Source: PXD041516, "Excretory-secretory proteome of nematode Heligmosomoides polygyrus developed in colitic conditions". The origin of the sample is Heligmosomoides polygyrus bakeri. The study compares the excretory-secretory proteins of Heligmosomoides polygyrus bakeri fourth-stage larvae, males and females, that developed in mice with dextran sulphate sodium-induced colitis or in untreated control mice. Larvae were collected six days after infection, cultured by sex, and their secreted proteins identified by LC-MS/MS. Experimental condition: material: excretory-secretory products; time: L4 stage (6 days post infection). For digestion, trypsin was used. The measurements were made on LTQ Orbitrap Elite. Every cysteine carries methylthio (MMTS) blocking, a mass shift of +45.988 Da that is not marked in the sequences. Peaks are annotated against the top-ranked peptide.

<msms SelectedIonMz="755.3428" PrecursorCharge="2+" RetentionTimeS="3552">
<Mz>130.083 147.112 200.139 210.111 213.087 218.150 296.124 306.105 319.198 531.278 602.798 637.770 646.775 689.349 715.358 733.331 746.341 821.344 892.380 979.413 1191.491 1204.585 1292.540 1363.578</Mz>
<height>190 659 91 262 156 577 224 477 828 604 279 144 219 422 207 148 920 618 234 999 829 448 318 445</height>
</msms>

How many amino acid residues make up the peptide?
14 residues in total.

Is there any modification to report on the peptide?
No.

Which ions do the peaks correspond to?
y1 = 147.11 | y2 = 218.15 | y3 = 319.20 | y5 = 531.28 | y7 = 689.35 | y12 = 1204.59 | y12^2+ = 602.80 | b2 = 306.11 | b7 = 821.34 | b8 = 892.38 | b9 = 979.41 | b11 = 1191.49 | b12 = 1292.54 | b12^2+ = 646.78 | b13 = 1363.58 | y2-18 = 200.14 | b12-18^2+ = 637.77 | precursor-18^2+ = 746.34 | PD internal = 213.09

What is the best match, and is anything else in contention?
CRPGFVDASPDTAK
Match confidence: 99%
Other contenders: none in contention

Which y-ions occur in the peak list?
y1, y2, y3, y5, y7 and y12.

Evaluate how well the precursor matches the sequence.
The theoretical value, m/z 755.3449, yields a relative error of -2.7 ppm.

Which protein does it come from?
EGF-like domain-containing protein (A0A183FQQ7), residues 163 to 176; number of other genes with the same peptide: 1.

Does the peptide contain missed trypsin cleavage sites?
No.